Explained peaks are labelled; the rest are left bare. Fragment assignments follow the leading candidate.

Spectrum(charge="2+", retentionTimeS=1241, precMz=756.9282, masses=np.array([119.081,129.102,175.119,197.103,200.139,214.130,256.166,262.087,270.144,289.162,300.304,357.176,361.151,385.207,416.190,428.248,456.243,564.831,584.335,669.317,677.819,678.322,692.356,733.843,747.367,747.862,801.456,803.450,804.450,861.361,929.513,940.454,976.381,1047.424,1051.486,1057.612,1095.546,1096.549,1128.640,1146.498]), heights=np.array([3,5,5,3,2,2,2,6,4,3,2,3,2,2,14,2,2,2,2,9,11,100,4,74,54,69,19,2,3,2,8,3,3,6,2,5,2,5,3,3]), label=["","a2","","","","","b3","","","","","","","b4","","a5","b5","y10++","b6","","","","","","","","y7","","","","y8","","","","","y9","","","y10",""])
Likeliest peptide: VGVEAKQP(+15.99)NSAIRK
Conf.: 0.35
Neutral mass: 1511.842 Da

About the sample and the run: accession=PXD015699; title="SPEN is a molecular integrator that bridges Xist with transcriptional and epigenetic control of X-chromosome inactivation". Sample species: Mus musculus. Experimental condition: material: nuclear extract; extract: GFP-trap immunoprecipitate. Digestion enzyme: trypsin. Fragmentation by HCD; spectra measured on Q Exactive HF-X.